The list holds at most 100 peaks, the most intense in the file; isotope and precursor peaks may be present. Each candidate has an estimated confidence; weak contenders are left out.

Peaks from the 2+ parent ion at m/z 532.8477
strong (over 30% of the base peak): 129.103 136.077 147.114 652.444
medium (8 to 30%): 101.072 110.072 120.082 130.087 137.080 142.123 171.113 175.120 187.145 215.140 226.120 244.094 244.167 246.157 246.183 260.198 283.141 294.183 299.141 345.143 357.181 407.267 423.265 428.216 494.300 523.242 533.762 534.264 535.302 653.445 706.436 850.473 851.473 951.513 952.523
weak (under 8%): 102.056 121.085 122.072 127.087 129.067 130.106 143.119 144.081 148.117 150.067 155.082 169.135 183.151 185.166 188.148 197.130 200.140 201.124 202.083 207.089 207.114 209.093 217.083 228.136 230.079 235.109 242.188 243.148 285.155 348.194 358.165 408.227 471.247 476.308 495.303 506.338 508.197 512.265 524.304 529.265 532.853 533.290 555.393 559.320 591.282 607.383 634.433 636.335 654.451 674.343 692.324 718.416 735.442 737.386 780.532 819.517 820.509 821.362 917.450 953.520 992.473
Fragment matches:
- y1 +K, 147.114
- y2 +V, 246.183
- y5 +PVL, 555.393
- y6 +P, 652.444
- y7 +K, 780.532
- y9 2+ +GN, 476.308
- b2 +LG, 171.113
- b3 +N, 285.155
- b7, 706.436
- b8 +L, 819.517
- y1-H2O, 129.103
- y1-NH3, 130.087
- a2, 143.119
- p 2+, 532.853
- y1-H2O 13C, 130.106
- y1 13C, 148.117
- y6 13C, 653.445
- y6 13C2, 654.451
ID: LGNKPPVLVK (confidence 0.99)
Mods: none
Precursor mass error: +5.1 ppm
Intensity explained: 28%
Cleavages seen: 8 of 9
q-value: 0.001
Source protein: Dihydroorotate dehydrogenase (quinone), mitochondrial (URA9, Q874I4)
Residues: 291-300
Organism: Candida albicans
Neutral mass: 1063.681 Da
Cleavage: one end was not made by the enzyme
Order not shown by the fragments: P6-V7

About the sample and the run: The analysed material came from Candida albicans. Sample conditions: material: isolated mitochondria; extract: FASP trypsin digest. Peptides were produced with trypsin as the protease. Spectra were recorded on LTQ Orbitrap Elite using HCD fragmentation.